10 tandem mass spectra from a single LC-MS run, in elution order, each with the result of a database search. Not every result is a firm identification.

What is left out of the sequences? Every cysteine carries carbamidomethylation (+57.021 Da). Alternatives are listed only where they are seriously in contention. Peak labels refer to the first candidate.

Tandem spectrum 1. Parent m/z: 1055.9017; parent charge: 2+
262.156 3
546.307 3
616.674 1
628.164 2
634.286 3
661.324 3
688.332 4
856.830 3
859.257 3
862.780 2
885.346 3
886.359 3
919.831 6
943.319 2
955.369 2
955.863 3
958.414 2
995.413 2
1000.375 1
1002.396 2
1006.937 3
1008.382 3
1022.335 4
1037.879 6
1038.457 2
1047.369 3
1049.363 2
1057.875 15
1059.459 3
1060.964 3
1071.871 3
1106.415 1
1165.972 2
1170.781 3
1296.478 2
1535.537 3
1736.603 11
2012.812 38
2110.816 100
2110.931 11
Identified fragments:
| m/z | ion |
|---|---|
| 262.156 | y2 |
| 546.307 | y6 |
| 661.324 | y7 |
| 885.346 | y9 |
| 1000.375 | y10 |
| 1047.369 | precursor-NH3 2+ |
Sequence: S(ph)VSTPSEAGSQDS(ph)GDGAVGSR
Certainty: 45%
Close rivals: SVSTPS(ph)EAGSQDS(ph)GDGAVGSR (confidence 15%); SVST(ph)PSEAGSQDS(ph)GDGAVGSR (confidence 15%); SVSTPSEAGS(ph)QDS(ph)GDGAVGSR (confidence 5%)
Localization is not certain.
Measured neutral mass: 2109.789 Da

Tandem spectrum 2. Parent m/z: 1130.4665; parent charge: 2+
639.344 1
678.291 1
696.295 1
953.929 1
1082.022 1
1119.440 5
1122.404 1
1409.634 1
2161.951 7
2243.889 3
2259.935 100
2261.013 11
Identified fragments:
| m/z | ion |
|---|---|
| 639.344 | y7 |
| 678.291 | b9-H2O |
| 696.295 | b9 |
| 953.929 | y22-H3PO4 2+ |
| 1409.634 | y15-H3PO4 |
| 2259.935 | precursor |
Sequence: (ac)-AAADGGGPGGAS(ph)VGTEEDGGGVGHR
Certainty: 35%
Close rivals: (ac)-AAADGGGPGGASVGT(ph)EEDGGGVGHR (confidence 25%)
Localization is not certain.
Measured neutral mass: 2258.918 Da

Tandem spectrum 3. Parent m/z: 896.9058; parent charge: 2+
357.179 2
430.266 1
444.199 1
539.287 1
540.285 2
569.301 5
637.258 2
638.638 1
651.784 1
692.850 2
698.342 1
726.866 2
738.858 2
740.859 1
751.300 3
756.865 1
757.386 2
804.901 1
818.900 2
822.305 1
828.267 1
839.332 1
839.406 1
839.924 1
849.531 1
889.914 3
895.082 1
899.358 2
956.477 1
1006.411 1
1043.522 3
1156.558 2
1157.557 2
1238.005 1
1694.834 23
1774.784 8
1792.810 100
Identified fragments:
| m/z | ion |
|---|---|
| 539.287 | b5-H3PO4 |
| 569.301 | y5 |
| 637.258 | b5 |
| 698.342 | y6 |
| 751.300 | b6 |
| 756.865 | y14 2+ |
| 804.901 | y15-NH3 2+ |
| 1156.558 | y11 |
| 1157.557 | y11 isotope |
| 1792.810 | precursor |
Sequence: S(ph)LENLNSGTVEPTHSK
Certainty: 90%
Formula: C71H118N21O31P
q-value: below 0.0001
Measured neutral mass: 1791.797 Da

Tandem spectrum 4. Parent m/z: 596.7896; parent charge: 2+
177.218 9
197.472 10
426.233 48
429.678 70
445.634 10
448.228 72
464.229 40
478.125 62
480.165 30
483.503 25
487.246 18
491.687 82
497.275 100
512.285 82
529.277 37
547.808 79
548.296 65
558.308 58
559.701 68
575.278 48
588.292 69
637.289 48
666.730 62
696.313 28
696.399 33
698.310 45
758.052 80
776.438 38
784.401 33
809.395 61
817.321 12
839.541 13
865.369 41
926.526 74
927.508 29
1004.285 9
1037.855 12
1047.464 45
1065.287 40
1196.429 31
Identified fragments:
| m/z | ion |
|---|---|
| 426.233 | internal PSQL |
| 497.275 | b5 |
| 512.285 | y10-H3PO4 2+ |
| 547.808 | precursor-H3PO4 2+ |
| 696.313 | y6 |
| 776.438 | b8-H3PO4 |
| 809.395 | y7 |
Sequence: APSQLPLS(ph)GSR
Certainty: 55%
Close rivals: APSQLPLSGS(ph)R (confidence 30%)
Localization is not certain.
Measured neutral mass: 1191.565 Da

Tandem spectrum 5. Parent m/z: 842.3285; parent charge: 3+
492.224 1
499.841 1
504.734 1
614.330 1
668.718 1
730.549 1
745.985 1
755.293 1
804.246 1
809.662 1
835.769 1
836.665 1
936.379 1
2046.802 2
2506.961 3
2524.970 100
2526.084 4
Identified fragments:
| m/z | ion |
|---|---|
| 755.293 | b11 2+ |
| 809.662 | precursor-H3PO4 3+ |
| 836.665 | precursor-NH3 3+ |
| 2046.802 | y15 |
| 2524.970 | precursor |
Sequence: DFSETYERY(ph)HTESLQNMS(ph)K
Certainty: 10%
Close rivals: DFSETYERY(ph)HTES(ph)LQNMSK (confidence 10%); DFSETY(ph)ERYHTESLQNMS(ph)K (confidence 10%); DFSETY(ph)ERYHTES(ph)LQNMSK (confidence 10%)
Localization is not certain.
Measured neutral mass: 2523.964 Da

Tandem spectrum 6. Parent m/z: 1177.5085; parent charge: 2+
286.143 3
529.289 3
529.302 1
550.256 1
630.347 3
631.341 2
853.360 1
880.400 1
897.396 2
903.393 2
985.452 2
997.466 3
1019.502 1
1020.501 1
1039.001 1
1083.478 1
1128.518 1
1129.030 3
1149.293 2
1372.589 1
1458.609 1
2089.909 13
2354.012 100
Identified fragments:
| m/z | ion |
|---|---|
| 529.302 | y5 |
| 550.256 | b5 |
| 630.347 | y6 |
| 897.396 | b8 |
| 1019.502 | y9 |
| 1020.501 | y9 isotope |
| 1128.518 | precursor-H3PO4 2+ |
| 1129.030 | precursor-H3PO4 2+ isotope |
| 2089.909 | y19 |
| 2354.012 | precursor |
Sequence: YTPTSPSYSPSS(ph)PEYTPTSPK
Certainty: 35%
Close rivals: YTPTSPSYS(ph)PSSPEYTPTSPK (confidence 30%); YTPTSPSY(ph)SPSSPEYTPTSPK (confidence 10%); YTPTSPSYSPS(ph)SPEYTPTSPK (confidence 10%)
Localization is not certain.
Measured neutral mass: 2353.002 Da

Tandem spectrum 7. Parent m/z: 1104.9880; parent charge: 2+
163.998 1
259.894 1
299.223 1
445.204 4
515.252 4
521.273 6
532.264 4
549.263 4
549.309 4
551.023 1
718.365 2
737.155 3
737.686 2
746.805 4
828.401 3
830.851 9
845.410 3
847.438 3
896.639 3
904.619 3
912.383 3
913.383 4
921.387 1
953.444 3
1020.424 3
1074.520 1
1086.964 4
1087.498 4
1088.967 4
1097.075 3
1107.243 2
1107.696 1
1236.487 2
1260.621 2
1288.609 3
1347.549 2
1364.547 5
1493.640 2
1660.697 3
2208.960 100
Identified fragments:
| m/z | ion |
|---|---|
| 515.252 | y4 |
| 521.273 | a5 |
| 549.263 | b5 |
| 746.805 | y11 2+ |
| 830.851 | y13 2+ |
| 845.410 | b8 |
| 912.383 | y14 2+ |
| 1020.424 | y7 |
| 1074.520 | b10 |
| 1236.487 | y9 |
| 1260.621 | a12 |
| 1288.609 | b12 |
| 1364.547 | y10 |
| 1660.697 | y13 |
| 2208.960 | precursor |
Sequence: GSQLYPAQQTDVYY(ph)QDPR
Certainty: 65%
Close rivals: GSQLYPAQQTDVY(ph)YQDPR (confidence 30%)
Localization is not certain.
Measured neutral mass: 2207.961 Da

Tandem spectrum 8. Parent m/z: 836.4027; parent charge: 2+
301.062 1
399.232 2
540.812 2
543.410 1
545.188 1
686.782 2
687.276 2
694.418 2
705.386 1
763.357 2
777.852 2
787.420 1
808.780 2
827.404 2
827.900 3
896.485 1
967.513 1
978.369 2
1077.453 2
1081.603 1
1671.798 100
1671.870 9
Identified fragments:
| m/z | ion |
|---|---|
| 399.232 | b3 |
| 540.812 | b10 2+ |
| 687.276 | y5-H2O |
| 694.418 | b6 |
| 763.357 | b13 2+ |
| 787.420 | precursor-H3PO4 2+ |
| 827.404 | precursor-H2O 2+ |
| 827.900 | precursor-NH3 2+ |
| 896.485 | b8 |
| 967.513 | b9 |
| 978.369 | y8 |
| 1077.453 | y9 |
| 1671.798 | precursor |
Sequence: RLEPVVSDAIY(ph)DSK
Certainty: 85%
Close rivals: RLEPVVSDAIYDS(ph)K (confidence 15%)
Localization is not certain.
Formula: C70H115N18O27P
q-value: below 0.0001
Measured neutral mass: 1670.791 Da

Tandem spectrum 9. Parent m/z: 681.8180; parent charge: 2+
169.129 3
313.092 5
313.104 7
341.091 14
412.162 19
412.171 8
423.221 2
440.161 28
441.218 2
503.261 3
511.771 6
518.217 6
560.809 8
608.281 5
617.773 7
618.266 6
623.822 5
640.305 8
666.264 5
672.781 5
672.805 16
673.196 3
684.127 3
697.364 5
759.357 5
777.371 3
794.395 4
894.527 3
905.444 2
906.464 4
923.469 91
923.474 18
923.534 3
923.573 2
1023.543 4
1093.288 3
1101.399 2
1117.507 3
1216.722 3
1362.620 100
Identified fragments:
| m/z | ion |
|---|---|
| 313.092 | a2 |
| 341.091 | b2 |
| 412.162 | a3 |
| 423.221 | internal PVPE |
| 440.161 | b3 |
| 503.261 | y8-NH3 2+ |
| 511.771 | y8 2+ |
| 666.264 | b5 |
| 672.805 | precursor-H2O 2+ |
| 697.364 | y5 |
| 777.371 | internal PENWLH |
| 906.464 | y7-NH3 |
| 923.474 | y7 |
| 1362.620 | precursor |
Sequence: Y(ph)PVPENWLHK
Certainty: 90%
Formula: C62H88N15O18P
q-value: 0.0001
Measured neutral mass: 1361.621 Da

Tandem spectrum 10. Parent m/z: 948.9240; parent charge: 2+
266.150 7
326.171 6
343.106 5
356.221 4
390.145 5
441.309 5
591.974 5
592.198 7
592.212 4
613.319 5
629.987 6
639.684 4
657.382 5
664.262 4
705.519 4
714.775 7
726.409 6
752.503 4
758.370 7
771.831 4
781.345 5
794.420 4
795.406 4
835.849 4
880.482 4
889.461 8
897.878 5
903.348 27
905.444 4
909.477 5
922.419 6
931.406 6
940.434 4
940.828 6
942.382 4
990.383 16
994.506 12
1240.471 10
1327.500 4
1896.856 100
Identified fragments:
| m/z | ion |
|---|---|
| 356.221 | b3 |
| 390.145 | y2 |
| 592.198 | y4 |
| 657.382 | b6 |
| 664.262 | y11 2+ |
| 714.775 | y12 2+ |
| 726.409 | b7-H2O |
| 835.849 | y14 2+ |
| 889.461 | b8-H2O |
| 903.348 | y7 |
| 940.434 | precursor-NH3 2+ |
| 990.383 | y8 |
| 994.506 | b9 |
| 1240.471 | y10 |
| 1327.500 | y11 |
| 1896.856 | precursor |
Sequence: LLELTSSYSPDVSDY(ph)K
Certainty: 99%
Formula: C81H126N17O33P
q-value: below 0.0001
Measured neutral mass: 1895.833 Da

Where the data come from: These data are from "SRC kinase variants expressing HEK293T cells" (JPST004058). The sample derives from Homo sapiens. Sample conditions: strain: HEK293T; material: cell lysate; extract: TiO2 phosphopeptide enrichment. Digestion of the proteins employed trypsin.